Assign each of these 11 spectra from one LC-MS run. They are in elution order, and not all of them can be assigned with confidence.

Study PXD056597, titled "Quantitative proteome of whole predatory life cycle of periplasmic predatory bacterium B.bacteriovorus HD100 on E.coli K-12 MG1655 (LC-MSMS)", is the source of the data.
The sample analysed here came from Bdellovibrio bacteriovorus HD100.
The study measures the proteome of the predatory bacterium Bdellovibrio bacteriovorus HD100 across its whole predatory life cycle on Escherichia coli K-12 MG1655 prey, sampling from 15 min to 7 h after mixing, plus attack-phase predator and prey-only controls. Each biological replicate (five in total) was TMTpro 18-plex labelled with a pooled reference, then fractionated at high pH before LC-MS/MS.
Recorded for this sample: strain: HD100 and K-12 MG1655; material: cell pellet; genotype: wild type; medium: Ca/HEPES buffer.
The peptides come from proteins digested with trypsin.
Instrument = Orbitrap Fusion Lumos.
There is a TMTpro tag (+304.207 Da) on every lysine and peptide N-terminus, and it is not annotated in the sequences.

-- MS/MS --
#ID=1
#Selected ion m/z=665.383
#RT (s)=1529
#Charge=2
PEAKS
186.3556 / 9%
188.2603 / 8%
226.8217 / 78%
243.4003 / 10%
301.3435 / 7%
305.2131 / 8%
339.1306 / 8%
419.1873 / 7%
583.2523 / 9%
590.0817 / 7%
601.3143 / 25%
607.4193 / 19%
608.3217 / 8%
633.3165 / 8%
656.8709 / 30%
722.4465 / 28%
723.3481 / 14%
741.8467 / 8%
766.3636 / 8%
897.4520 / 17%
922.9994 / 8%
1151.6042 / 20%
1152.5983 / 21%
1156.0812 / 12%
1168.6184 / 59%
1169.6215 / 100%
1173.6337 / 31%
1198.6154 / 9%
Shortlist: no peptide assigned

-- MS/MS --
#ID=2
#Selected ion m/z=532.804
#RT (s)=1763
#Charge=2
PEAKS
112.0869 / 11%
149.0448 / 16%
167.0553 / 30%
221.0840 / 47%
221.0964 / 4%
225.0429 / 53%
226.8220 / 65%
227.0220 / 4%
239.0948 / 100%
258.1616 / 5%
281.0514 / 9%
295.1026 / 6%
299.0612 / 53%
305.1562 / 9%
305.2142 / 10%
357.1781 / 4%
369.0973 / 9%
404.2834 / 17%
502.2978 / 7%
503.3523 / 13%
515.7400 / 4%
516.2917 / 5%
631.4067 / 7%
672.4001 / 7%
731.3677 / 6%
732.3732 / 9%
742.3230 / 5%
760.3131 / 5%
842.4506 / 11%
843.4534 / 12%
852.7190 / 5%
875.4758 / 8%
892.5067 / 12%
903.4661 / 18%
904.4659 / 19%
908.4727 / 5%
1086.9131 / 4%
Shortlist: no reliable match

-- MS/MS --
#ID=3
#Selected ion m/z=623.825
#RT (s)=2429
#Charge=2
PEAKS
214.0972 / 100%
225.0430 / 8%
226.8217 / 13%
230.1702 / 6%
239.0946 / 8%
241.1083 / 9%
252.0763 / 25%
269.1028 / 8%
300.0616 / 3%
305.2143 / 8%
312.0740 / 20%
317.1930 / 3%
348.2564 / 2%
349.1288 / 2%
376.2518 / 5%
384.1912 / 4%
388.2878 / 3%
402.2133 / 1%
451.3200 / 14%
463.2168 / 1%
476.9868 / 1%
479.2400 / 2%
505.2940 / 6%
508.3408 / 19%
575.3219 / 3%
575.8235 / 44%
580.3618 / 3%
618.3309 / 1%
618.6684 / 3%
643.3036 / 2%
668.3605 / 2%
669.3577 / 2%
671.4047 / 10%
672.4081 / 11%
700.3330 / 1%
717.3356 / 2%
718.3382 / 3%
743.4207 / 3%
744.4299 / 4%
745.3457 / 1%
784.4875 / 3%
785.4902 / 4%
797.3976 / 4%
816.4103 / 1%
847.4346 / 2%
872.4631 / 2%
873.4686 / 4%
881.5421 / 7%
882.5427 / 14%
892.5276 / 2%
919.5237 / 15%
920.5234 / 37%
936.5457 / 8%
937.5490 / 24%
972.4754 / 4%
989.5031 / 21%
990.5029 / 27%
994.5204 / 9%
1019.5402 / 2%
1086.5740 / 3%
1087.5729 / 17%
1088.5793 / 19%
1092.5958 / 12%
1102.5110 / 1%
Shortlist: none found

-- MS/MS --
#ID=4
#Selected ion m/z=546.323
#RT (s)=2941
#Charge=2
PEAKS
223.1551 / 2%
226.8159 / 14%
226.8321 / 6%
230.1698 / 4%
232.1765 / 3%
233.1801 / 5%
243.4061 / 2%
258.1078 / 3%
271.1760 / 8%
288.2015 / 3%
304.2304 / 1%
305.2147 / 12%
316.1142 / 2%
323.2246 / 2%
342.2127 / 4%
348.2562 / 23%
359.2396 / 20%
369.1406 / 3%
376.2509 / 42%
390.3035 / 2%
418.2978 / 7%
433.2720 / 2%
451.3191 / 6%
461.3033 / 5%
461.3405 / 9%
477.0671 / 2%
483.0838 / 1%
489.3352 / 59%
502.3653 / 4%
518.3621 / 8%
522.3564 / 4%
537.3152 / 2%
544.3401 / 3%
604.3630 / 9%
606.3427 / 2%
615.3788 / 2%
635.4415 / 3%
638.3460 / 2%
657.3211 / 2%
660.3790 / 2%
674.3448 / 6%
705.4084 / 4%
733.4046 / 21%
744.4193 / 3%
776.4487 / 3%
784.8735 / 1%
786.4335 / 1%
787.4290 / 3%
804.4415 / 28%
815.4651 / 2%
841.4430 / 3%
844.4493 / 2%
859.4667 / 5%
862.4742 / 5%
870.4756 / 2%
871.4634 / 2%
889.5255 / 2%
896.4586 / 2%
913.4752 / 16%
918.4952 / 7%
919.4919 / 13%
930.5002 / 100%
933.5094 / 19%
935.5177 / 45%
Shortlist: unassigned

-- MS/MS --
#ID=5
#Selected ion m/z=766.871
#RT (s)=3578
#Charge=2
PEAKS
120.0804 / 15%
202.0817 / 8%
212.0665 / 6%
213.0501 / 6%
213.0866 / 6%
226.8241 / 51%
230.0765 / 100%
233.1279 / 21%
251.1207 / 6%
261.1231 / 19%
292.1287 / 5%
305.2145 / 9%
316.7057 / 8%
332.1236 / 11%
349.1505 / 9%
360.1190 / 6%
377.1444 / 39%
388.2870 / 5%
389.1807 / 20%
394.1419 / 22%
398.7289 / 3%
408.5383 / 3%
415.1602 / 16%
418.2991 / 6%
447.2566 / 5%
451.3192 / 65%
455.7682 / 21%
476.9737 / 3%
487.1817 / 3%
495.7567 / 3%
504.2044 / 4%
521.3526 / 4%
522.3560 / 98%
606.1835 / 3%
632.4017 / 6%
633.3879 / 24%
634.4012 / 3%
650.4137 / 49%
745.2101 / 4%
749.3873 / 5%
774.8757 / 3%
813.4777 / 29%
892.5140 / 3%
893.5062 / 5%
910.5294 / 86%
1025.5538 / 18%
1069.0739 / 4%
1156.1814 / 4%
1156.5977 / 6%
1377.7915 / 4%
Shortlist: unassigned

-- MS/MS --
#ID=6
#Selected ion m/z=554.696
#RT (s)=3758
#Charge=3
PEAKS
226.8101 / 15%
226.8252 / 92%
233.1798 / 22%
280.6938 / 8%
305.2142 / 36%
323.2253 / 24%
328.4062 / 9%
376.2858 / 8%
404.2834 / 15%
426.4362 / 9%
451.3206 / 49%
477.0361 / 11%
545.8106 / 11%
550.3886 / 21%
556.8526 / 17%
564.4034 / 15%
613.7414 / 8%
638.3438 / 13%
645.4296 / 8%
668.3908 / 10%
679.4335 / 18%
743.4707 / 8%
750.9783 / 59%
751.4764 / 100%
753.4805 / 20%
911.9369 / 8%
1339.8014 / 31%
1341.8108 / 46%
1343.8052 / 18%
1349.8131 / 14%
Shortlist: no reliable match

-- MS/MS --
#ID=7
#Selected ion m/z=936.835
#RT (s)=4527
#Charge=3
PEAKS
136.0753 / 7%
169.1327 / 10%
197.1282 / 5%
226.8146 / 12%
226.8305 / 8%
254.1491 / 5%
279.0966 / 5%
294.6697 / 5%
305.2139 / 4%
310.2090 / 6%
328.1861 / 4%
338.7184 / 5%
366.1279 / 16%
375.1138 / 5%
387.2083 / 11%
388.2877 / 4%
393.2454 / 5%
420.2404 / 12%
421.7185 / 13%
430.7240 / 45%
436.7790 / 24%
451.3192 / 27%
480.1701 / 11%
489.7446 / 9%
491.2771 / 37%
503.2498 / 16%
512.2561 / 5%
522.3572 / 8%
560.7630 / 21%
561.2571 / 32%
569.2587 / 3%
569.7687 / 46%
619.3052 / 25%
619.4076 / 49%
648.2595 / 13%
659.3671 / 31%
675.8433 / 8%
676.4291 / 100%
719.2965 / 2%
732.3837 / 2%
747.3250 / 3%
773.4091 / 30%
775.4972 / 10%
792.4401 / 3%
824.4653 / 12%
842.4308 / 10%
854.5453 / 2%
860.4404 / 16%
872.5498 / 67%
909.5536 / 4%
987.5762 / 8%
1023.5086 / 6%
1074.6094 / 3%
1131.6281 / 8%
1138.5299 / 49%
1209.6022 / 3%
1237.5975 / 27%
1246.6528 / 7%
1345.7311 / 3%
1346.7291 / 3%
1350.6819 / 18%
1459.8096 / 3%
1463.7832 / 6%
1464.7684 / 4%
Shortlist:
  DAPANSYDVIIVDGSDPVGPAK 0.95
Bonds covered: 20 of 21; Protein's organism: Bdellovibrio bacteriovorus
Ions assigned:
m/z 451.32: y1
m/z 522.36: y2
m/z 619.41: y3
m/z 310.21: y3 2+
m/z 676.43: y4
m/z 338.72: y4 2+
m/z 775.50: y5
m/z 872.55: y6
m/z 436.78: y6 2+
m/z 987.58: y7
m/z 1074.61: y8
m/z 1131.63: y9
m/z 1246.65: y10
m/z 1345.73: y11
m/z 420.24: b1
m/z 491.28: b2
m/z 659.37: b4
m/z 773.41: b5
m/z 860.44: b6
m/z 1023.51: b7
m/z 1138.53: b8
m/z 1237.60: b9
m/z 1350.68: b10
m/z 842.43: b6-H2O
m/z 1209.60: a9
m/z 169.13: PV-CO internal
m/z 197.13: PV internal
m/z 254.15: PVG internal
m/z 279.10: YD internal
m/z 328.19: DVI internal
m/z 366.13: SYD internal
m/z 375.11: DGSD internal
m/z 480.17: NSYD internal
m/z 648.26: PANSYD internal
m/z 136.08: immonium Y
m/z 305.21: intact tag
m/z 1346.73: y11 iso1

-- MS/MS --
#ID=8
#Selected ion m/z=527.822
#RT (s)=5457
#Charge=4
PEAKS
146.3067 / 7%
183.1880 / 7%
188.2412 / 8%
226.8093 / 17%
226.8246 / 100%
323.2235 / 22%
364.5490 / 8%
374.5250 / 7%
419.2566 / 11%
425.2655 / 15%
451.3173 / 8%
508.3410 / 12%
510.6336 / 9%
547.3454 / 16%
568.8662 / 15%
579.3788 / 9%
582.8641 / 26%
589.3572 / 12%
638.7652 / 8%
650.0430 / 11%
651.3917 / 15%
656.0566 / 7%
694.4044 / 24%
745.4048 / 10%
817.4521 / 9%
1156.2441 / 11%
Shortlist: not identified

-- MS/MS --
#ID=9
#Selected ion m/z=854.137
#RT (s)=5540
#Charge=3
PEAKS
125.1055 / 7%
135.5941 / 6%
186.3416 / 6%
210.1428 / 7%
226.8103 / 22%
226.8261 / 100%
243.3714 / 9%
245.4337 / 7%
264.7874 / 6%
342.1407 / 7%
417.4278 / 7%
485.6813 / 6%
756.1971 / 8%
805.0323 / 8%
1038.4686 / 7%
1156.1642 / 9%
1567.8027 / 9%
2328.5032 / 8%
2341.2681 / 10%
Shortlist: not identified

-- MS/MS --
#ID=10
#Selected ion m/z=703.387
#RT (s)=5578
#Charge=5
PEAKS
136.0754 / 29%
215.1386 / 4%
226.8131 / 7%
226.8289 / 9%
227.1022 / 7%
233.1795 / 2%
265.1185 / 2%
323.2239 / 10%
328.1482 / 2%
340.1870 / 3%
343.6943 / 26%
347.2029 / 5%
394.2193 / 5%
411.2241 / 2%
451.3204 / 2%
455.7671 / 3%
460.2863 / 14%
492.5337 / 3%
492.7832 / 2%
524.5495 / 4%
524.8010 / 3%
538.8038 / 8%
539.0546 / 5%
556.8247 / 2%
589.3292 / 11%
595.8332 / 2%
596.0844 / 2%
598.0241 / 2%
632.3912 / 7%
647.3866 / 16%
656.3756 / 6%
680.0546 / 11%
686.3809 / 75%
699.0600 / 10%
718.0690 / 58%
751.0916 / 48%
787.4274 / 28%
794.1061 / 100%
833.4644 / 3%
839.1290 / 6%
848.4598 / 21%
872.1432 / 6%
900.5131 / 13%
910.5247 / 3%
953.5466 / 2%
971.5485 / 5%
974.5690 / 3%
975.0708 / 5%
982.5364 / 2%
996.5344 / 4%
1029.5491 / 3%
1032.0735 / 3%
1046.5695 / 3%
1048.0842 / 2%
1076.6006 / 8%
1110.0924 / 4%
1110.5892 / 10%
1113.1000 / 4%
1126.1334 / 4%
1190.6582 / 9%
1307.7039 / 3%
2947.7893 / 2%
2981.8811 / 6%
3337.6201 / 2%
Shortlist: unassigned

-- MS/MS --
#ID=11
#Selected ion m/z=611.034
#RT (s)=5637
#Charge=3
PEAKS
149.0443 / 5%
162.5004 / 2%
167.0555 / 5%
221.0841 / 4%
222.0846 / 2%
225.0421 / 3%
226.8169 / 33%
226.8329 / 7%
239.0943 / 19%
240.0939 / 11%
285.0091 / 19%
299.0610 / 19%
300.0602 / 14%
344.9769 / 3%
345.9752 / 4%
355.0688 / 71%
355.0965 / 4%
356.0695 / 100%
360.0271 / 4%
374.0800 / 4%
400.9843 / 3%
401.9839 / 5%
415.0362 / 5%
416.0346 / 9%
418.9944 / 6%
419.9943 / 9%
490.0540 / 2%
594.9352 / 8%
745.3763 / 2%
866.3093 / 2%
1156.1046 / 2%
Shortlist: no confident match